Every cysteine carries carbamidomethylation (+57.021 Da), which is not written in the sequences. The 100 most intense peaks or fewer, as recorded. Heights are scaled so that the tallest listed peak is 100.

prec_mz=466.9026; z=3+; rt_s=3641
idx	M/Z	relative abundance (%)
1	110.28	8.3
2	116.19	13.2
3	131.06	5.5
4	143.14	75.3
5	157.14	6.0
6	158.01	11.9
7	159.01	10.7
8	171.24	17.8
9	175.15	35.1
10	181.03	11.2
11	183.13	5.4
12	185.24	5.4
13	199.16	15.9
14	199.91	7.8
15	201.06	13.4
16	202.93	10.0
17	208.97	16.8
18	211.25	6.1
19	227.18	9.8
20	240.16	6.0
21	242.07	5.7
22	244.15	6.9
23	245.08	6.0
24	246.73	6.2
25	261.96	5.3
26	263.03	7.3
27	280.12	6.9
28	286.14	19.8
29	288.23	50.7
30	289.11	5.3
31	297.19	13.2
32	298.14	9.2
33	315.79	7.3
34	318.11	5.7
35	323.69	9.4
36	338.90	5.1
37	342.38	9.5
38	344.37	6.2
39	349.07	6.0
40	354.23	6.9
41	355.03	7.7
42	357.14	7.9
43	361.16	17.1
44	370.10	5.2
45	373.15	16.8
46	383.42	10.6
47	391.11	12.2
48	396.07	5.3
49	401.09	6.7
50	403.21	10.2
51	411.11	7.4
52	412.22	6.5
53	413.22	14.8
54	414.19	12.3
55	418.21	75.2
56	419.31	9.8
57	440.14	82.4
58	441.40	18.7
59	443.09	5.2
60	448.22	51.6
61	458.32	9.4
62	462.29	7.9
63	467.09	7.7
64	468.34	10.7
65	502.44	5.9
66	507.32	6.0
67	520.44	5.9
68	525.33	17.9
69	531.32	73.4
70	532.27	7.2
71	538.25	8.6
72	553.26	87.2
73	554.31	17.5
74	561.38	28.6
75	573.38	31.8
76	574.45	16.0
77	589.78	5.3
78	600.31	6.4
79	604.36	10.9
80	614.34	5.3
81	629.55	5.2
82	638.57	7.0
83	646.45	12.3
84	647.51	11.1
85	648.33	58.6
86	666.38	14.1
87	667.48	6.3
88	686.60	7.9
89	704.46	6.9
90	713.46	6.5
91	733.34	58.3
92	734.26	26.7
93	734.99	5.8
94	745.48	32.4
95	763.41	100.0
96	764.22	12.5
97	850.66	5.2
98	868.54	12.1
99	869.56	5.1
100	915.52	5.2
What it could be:
1. HAACLLSDIGWR, probability 99%
Monoisotopic mass: 1397.6874 Da | Explained intensity: 37% | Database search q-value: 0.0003 | Measured neutral mass: 1397.686 Da | Residues whose order the peaks leave open: H1-A3
What each peak is:
| m/z | ion |
|---|---|
| 157.14 | y1-H2O |
| 175.15 | y1 |
| 181.03 | a2 or y2^2 |
| 280.12 | b3 |
| 323.69 | y5^2 |
| 361.16 | y2 |
| 418.21 | y3 |
| 419.31 | y3 iso1 |
| 440.14 | b4 |
| 531.32 | y4 |
| 532.27 | y4 iso1 |
| 553.26 | b5 |
| 554.31 | b5 iso1 |
| 646.45 | y5 |
| 648.33 | b6-H2O |
| 666.38 | b6 |
| 667.48 | b6 iso1 |
| 733.34 | y6 |
| 734.26 | y6 iso1 |

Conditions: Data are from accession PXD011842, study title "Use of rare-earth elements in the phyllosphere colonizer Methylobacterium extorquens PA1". The specimen is from Methylorubrum extorquens PA1. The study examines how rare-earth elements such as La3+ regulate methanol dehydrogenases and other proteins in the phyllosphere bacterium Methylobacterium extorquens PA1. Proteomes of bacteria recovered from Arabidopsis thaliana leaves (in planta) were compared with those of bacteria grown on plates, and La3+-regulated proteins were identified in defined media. Recorded for this sample: strain: PA1; material: bacterial cells. The digesting enzyme was trypsin. MS instrument: Orbitrap Fusion | fragmentation: HCD. Fragment masses are of low resolution, good to about 0.5 m/z.